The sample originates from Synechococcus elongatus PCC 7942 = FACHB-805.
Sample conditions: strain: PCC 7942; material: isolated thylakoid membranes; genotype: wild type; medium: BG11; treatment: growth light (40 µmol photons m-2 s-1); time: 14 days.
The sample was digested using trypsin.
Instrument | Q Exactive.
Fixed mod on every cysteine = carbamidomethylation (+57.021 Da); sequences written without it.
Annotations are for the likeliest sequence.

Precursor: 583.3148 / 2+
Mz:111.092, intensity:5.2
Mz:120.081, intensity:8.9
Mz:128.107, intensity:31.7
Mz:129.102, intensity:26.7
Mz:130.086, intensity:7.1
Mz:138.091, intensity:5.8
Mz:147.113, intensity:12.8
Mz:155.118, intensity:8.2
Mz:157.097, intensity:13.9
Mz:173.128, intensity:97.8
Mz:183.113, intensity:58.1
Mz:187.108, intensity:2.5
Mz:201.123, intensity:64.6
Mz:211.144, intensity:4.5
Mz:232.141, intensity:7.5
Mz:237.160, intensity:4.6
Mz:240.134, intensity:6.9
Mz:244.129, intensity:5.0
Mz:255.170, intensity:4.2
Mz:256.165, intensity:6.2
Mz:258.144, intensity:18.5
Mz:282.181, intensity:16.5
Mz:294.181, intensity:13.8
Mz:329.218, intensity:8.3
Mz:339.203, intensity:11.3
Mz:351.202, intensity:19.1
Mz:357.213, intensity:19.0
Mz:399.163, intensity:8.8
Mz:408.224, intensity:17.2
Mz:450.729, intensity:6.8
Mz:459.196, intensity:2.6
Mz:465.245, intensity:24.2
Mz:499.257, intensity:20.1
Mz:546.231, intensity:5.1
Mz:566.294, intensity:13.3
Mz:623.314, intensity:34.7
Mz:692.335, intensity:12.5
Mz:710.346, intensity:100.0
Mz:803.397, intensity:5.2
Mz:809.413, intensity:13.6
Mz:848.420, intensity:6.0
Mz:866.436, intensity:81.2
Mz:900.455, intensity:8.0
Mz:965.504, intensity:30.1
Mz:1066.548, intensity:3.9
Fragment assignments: y1 147.11 | y2 294.18 | y3 351.20 | y4 408.22 | y5 465.25 | y6 566.29 | y7 623.31 | y8 710.35 | y9 809.41 | y10 866.44 | y11 965.50 | y12 1066.55 | b2 201.12 | b4 357.21 | y1-H2O 129.10 | y1-NH3 130.09 | y8-H2O 692.34 | y10-H2O 848.42 | b2-H2O 183.11 | b3-H2O 282.18 | b4-H2O 339.20 | a2 173.13 | a4 329.22 | int VG 157.10 | int VS 187.11 | int TVG-H2O 240.13 | int GVS 244.13 | int VGV 256.17 | int TVG 258.14 | imm(F) 120.08
Likeliest peptide: VTVGVSGTGGGFK
Certainty: near certain
Modifications: none; Formula: C51H84N14O17; Calculated monoisotopic mass: 1164.6139 Da; Precursor mass error: +1.0 ppm; Matched intensity: 85%; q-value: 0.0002; Neutral mass: 1164.615 Da; Stretches of unproven order: none